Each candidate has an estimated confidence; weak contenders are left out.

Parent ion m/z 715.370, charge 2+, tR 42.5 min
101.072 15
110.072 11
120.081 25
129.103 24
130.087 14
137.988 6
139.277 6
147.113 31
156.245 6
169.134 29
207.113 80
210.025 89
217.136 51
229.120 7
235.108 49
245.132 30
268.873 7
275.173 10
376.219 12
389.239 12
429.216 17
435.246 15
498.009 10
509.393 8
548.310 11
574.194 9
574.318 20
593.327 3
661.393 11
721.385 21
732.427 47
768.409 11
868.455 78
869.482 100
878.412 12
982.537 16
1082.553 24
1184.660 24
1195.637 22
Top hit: SFLDVFFGQIEK - 99%
Modified residues: none
Calculated mass: 1428.7289 Da
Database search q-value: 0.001
Taxon: Acanthamoeba castellanii
Assignments: 101.072 immonium Q, 120.081 immonium F, 129.103 y1-H2O, 130.087 y1-NH3, 147.113 y1, 207.113 a2, 235.108 b2, 389.239 y3, 574.318 y5, 721.385 y6, 868.455 y7, 1082.553 y9, 1195.637 y10

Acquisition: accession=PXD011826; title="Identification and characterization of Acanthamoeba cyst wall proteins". Taxonomy: Acanthamoeba castellanii str. Neff. The sample: strain: Neff; material: purified mature cyst walls. Digested with trypsin.